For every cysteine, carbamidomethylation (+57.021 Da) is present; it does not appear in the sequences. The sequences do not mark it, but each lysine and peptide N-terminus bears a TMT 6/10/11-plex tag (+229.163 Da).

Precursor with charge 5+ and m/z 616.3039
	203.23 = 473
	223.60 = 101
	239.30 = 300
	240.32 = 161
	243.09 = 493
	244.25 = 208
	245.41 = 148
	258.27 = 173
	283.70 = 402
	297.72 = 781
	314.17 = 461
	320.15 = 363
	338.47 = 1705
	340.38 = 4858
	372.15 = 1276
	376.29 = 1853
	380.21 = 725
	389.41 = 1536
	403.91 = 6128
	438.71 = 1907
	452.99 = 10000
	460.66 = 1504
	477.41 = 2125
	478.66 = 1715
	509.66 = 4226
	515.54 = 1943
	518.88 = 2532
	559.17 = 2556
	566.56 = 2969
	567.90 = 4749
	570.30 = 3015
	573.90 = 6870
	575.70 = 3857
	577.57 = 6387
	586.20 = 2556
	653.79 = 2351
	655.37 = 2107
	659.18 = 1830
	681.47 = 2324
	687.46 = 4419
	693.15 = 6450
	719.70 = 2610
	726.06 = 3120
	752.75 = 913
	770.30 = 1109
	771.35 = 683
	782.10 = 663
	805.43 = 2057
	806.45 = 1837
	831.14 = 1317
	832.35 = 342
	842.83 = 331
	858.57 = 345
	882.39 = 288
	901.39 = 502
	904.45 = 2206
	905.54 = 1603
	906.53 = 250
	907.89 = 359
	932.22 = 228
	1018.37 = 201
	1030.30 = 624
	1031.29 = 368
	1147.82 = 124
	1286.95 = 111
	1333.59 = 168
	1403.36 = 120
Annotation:
* 376.29 = y1 +K
* 477.41 = y2 +T
* 239.30 = y2^2
* 338.47 = y4^2 +PT
* 478.66 = y6^2 +LS[+79.9663]
* 575.70 = y8^2 +PP
* 659.18 = y9^2 +S[+79.9663]
* 831.14 = y12^2 +EQS
* 805.43 = b5
* 904.45 = b6 +V
* 452.99 = b6^2
* 573.90 = b8^2 +LE
* 782.10 = y12-H3PO4^2
* 905.54 = b6 iso1
Potential peptides:
1. TPS[+79.9663]PLVLEGTIEQSS[+79.9663]PPLS[+79.9663]PTTK, 45%
2. T[+79.9663]PSPLVLEGTIEQSS[+79.9663]PPLS[+79.9663]PTTK, 20%
3. TPS[+79.9663]PLVLEGTIEQS[+79.9663]SPPLS[+79.9663]PTTK, 5%
Same sequence; the site is what is uncertain.
Observed mass: 3076.483 Da

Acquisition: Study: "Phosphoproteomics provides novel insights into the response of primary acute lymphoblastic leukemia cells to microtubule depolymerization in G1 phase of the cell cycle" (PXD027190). The sample material stems from Homo sapiens. Conditions of this sample: strain: ALL-5 primary acute lymphoblastic leukemia cells; material: cells (G1 phase, elutriated); health: acute lymphoblastic leukemia; medium: Iscove's Modified Dulbecco's Medium with supplements; extract: phosphopeptide enriched (TiO2 and Fe-NTA). enzyme=trypsin. These spectra were measured on Orbitrap Fusion Lumos. Fragment tolerance: 0.5 m/z.